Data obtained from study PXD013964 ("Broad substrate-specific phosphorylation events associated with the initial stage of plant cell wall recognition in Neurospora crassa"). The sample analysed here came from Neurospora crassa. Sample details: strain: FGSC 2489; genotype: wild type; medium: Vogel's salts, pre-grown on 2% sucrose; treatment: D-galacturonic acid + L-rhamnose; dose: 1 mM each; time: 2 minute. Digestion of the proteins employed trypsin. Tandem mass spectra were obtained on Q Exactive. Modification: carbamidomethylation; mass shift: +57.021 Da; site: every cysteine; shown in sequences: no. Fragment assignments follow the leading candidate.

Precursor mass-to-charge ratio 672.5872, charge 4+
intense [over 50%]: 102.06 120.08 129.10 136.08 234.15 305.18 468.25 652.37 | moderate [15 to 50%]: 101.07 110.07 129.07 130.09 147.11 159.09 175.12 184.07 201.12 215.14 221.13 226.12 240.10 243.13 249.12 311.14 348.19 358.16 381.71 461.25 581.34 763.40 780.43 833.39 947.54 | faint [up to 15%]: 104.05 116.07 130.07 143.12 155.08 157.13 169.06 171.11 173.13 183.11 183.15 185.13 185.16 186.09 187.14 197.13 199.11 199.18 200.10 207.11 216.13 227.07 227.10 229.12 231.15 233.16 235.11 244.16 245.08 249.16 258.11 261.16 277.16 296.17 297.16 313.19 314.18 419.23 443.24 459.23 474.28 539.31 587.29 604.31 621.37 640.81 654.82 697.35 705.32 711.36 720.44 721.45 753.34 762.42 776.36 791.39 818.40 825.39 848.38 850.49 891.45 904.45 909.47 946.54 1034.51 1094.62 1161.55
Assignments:
- y1 +K, 147.11
- y2 +S, 234.15
- y3 +A, 305.18
- y4 +Y, 468.25
- y6 +AL, 652.37
- y7 +Q, 780.43
- y8 +E, 909.47
- b2 +AN, 186.09
- b3 +K, 314.18
- b4 +F, 461.25
- b5 +E[Methyl], 604.31
- b7 +GD, 776.36
- b8 +K, 904.45
- b10 +EQ, 1161.55
- b11++ +F, 654.82
- b12++ +L, 711.36
- b14++ +ED, 833.39
- y1-H2O, 129.10
- y1-NH3, 130.09
- y2-H2O, 216.13
- y7-H2O, 762.42
- y7-NH3, 763.40
- y7-H2O++, 381.71
- b2-NH3, 169.06
- b3-H2O, 296.17
- b3-NH3, 297.16
- b4-H2O, 443.24
- b5-NH3, 587.29
- AL-CO internal, 157.13
- AL internal, 185.13
- QA internal, 200.10
- DL-CO internal, 201.12
- YA-CO internal, 207.11
- ED-H2O internal, 227.07
- DL internal, 229.12
- FL-CO internal, 233.16
- YA internal, 235.11
- EQ-H2O internal, 240.10
- ED internal, 245.08
- LY-CO internal, 249.16
- EQ internal, 258.11
- FL internal, 261.16
- LY internal, 277.16
- QAL internal, 313.19
- ALY internal, 348.19
- LED internal, 358.16
- KFE[Methyl] internal, 419.23
- imm. Q, 101.07
- imm. E, 102.06
- imm. F, 120.08
- imm. Y, 136.08
Candidate: ANKFE[Methyl]GDKEQFLEDLEQALYASK, probability 0.85
Modified residues: methylation on E5; Chemical formula: C120H183N29O41; Explained intensity: 65%; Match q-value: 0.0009; From protein: 6-phosphogluconate dehydrogenase, decarboxylating (ppm-2, Q7SFZ4); Position in protein: 311-333